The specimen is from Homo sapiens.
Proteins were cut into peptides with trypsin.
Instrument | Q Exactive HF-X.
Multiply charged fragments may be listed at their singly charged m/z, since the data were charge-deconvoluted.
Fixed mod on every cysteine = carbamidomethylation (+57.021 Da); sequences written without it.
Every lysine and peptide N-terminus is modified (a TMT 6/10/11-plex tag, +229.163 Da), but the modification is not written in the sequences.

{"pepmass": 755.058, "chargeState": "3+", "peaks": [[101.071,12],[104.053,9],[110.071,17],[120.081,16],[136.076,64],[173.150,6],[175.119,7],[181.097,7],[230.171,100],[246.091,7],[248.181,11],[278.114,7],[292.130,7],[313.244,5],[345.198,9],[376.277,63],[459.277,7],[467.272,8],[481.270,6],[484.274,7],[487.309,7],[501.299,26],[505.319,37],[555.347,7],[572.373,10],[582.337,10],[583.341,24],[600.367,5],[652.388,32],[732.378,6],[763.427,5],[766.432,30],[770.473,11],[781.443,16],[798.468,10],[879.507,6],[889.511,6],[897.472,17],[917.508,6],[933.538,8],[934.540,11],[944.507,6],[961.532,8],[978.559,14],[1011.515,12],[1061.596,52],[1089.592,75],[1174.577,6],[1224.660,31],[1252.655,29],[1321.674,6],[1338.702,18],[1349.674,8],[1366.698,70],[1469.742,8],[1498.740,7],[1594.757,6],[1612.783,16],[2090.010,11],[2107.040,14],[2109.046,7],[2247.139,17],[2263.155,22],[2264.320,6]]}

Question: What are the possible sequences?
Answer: DRVPTYQYNMNFEK, probability 99%

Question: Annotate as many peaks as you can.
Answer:
230.171 cleaved tag
1089.592 b7
1366.698 b9
136.076 Y immonium
376.277 y1
1061.596 a7
505.319 y2
652.388 y3
1224.660 a8
766.432 y4
1252.655 b8
501.299 b2
583.341 b3-17
2263.155 parent
1338.702 a9
897.472 y5
781.443 b5-17
120.081 F immonium
101.071 Q immonium
1011.515 y6
770.473 a5
798.468 b5
572.373 a3
345.198 b1
104.053 M immonium
933.538 a6
961.532 b6
1349.674 b9-17
487.309 y2-18
278.114 internal-YN
292.130 internal-YQ
246.091 internal-NM
484.274 b2-17
481.270 b6^2
1174.577 y7
944.507 b6-17
1594.757 b11-17
600.367 b3

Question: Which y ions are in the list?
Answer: y1, y2, y3, y4, y5, y6 and y7.

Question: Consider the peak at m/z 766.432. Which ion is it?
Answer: m/z 766.432 is assigned as y4, that is, the last 4 residues (NFEK), charge 1+.

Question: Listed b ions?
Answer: b1, b2, b3, b5, b6, b7, b8 and b9.

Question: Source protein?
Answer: Caspase-7 (CASP7, P55210), residues 53 to 66.